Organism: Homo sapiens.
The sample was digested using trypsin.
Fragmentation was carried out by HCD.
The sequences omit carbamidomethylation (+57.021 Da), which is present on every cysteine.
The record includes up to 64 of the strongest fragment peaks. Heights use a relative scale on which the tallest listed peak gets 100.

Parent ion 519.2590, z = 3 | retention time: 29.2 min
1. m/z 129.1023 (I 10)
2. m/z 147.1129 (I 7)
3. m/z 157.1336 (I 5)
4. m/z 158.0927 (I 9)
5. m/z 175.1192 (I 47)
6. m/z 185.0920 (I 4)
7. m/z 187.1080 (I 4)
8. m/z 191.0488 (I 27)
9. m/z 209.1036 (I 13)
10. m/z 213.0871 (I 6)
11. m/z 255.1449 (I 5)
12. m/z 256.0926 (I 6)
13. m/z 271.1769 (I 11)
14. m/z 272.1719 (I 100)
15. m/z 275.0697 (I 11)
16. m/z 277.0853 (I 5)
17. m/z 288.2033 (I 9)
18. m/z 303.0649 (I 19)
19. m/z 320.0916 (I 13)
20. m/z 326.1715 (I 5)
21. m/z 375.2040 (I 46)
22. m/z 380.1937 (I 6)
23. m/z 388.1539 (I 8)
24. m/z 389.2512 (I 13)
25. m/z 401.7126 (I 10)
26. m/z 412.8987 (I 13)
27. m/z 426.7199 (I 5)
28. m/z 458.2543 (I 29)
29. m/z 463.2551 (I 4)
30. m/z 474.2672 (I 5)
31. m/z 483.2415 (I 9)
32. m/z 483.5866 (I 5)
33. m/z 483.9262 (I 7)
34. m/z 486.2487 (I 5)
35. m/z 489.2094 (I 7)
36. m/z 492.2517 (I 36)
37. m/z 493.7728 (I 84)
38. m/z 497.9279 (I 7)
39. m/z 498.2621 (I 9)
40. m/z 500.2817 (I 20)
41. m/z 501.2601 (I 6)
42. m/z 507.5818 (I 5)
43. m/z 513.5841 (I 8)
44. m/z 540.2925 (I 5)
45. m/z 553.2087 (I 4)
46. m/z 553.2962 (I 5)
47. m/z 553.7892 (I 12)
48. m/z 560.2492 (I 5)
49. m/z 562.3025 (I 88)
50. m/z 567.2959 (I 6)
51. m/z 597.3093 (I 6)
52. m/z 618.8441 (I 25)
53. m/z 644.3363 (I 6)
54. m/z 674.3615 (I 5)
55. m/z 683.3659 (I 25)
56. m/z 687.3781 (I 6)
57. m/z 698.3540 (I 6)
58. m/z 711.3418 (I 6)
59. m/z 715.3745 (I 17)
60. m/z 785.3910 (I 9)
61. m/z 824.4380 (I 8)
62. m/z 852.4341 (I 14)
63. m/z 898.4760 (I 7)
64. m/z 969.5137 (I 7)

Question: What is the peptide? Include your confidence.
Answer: (+43.01)-M(+15.99)ELHALSTGREPR
Chance of being right: 0.99
Other candidates: none close

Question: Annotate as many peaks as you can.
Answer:
* 175.1192 = y1
* 272.1719 = y2
* 401.7126 = y7^2+
* 458.2543 = y8^2+
* 493.7728 = y9^2+
* 562.3025 = y10^2+
* 375.2040 = y10^3+
* 618.8441 = y11^2+
* 412.8987 = y11^3+
* 683.3659 = y12^2+
* 191.0488 = b1
* 320.0916 = b2
* 158.0927 = y1-17
* 255.1449 = y2-17
* 540.2925 = y4-17
* 597.3093 = y5-17
* 698.3540 = y6-17
* 785.3910 = y7-17
* 898.4760 = y8-17
* 969.5137 = y9-17
* 553.2962 = y10-18^2+
* 553.7892 = y10-17^2+
* 674.3615 = y12-18^2+
* 256.0926 = b2-64
* 497.9279 = parent-64^3+
* 513.5841 = parent-17^3+
* 209.1036 = int. HA
* 380.1937 = int. ELH
* 498.2621 = parent-64^3+ iso1